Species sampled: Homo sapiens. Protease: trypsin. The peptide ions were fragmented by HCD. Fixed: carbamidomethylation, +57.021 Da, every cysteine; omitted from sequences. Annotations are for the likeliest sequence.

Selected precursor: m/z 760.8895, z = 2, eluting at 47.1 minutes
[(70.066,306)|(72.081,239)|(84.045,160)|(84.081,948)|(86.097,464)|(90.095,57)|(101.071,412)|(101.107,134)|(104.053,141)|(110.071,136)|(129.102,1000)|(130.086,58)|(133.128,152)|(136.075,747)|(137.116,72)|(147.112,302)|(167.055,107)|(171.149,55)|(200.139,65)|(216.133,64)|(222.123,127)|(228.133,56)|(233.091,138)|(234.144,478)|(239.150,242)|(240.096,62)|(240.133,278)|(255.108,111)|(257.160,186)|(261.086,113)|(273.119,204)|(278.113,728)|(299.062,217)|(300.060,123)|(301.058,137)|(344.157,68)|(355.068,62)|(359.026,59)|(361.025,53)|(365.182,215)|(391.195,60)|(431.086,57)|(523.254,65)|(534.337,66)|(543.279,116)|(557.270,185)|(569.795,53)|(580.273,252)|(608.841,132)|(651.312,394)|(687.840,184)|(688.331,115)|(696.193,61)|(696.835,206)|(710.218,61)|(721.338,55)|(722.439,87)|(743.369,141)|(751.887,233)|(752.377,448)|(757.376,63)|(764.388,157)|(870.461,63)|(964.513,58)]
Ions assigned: 147.112 is y1 +K, 234.144 is y2 +S, 365.182 is y3 +M, 523.254 is y5 +SA, 580.273 is y6 +G, 651.312 is y7 +A, 764.388 is y8 +I, 964.513 is y10 +SL, 696.835 is y15²⁺, 257.160 is b2 +KQ, 557.270 is b6, 757.376 is b8 +SL, 870.461 is b9 +I, 543.279 is b12²⁺ +AGS, 687.840 is b15²⁺ +AMS, 129.102 is y1-H2O, 130.086 is y1-NH3, 216.133 is y2-H2O, 688.331 is y15-NH3²⁺, 239.150 is b2-H2O, 240.133 is b2-NH3, 569.795 is b13-H2O²⁺, 101.107 is a1, 751.887 is parent-H2O²⁺, 752.377 is parent-NH3²⁺, 84.045 is Imm-Q-NH3, 84.081 is Imm-K-NH3, 86.097 is Imm-L/I, 101.071 is Imm-Q, 104.053 is Imm-M
Proposed sequence: KQGAGDSLIAGSAMSK
Probability: 99%
PTMs: none; Formula: C62H109N19O23S; Monoisotopic mass: 1519.7664 Da; Matched intensity: 61%